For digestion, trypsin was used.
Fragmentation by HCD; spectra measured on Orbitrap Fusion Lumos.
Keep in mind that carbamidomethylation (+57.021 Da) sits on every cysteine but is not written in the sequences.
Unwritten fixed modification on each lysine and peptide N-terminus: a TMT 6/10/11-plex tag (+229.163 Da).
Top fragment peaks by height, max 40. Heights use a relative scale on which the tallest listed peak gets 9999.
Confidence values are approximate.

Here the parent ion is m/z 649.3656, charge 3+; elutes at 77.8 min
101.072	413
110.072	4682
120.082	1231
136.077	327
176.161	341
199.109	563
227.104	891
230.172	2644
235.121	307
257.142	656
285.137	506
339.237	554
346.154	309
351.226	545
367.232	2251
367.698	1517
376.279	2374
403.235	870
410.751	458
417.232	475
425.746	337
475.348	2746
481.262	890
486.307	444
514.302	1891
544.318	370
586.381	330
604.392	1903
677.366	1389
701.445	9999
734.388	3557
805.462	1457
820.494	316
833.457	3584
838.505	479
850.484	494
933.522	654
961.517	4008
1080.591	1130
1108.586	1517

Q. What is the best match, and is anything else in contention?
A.
#1 HFYGVQFHPEVK (0.99)

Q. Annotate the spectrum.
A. 101.072 imm Q | 110.072 imm H | 120.082 imm F | 136.077 imm Y | 199.109 int. PE-CO | 227.104 int. PE | 230.172 intact tag | 235.121 int. HP | 257.142 int. FH-CO | 285.137 int. FH | 339.237 a1 | 351.226 y4++ | 367.232 b1 | 367.698 b4++ | 376.279 y1 | 410.751 y5-H2O++ | 417.232 b5++ | 475.348 y2 | 481.262 b6++ | 486.307 a2 | 514.302 b2 | 586.381 y3-H2O | 604.392 y3 | 677.366 b3 | 701.445 y4 | 734.388 b4 | 805.462 a5 | 820.494 y5-H2O | 833.457 b5 | 838.505 y5 | 933.522 a6 | 961.517 b6 | 1080.591 a7 | 1108.586 b7